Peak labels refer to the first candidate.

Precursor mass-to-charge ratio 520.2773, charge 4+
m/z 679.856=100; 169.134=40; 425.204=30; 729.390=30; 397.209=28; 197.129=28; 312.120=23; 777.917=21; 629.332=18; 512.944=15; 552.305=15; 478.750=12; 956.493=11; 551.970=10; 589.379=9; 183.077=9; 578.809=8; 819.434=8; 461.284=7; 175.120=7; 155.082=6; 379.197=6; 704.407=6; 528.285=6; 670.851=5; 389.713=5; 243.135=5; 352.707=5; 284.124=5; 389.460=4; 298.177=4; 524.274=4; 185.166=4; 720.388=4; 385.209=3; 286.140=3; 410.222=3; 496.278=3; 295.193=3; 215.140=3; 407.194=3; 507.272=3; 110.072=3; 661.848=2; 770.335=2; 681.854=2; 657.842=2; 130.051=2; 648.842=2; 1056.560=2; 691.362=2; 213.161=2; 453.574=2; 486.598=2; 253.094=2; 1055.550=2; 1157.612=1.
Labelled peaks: 175.120 = y1 +R | 461.284 = y4 +GTK | 589.379 = y5 +K | 295.193 = y5(2+) | 197.129 = y5(3+) | 704.407 = y6 +D | 352.707 = y6(2+) | 819.434 = y7 +D | 410.222 = y7(2+) | 956.493 = y8 +H | 478.750 = y8(2+) | 528.285 = y9(2+) +V | 578.809 = y10(2+) +T | 629.332 = y11(2+) +T | 679.856 = y12(2+) +T | 453.574 = y12(3+) | 729.390 = y13(2+) +V | 486.598 = y13(3+) | 777.917 = y14(2+) +P | 551.970 = y15(3+) +V | 183.077 = b2 +[-17.0265]-QA | 312.120 = b3 +E | 425.204 = b4 +I | 524.274 = b5 +V | 720.388 = b7 +PV | 670.851 = y12-H2O(2+) | 407.194 = b4-H2O | 155.082 = a2 | 284.124 = a3 | 397.209 = a4 | 496.278 = a5 | 185.166 = int. IV-CO | 213.161 = int. IV | 215.140 = int. EI-CO | 243.135 = int. EI | 253.094 = int. HD | 298.177 = int. PVT | 110.072 = imm. H | 552.305 = y15(3+) isotope
Suggested sequence: [-17.0265]-QAEIVPVTTTVHDDKGTKR
Certainty: near certain, 99%
Theoretical neutral mass: 2077.0804 Da; Error: -0.1 ppm; Share of listed intensity explained: 82%; Bond coverage: 15 of 18; From protein: 3-ketoacyl-CoA thiolase, peroxisomal (ACAA1, P09110); Protein's organism: Homo sapiens; Observed mass: 2077.080 Da; Order taken from the database: Q1-A2, G16-K18

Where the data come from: Species: Homo sapiens. Fragmentation was done with HCD.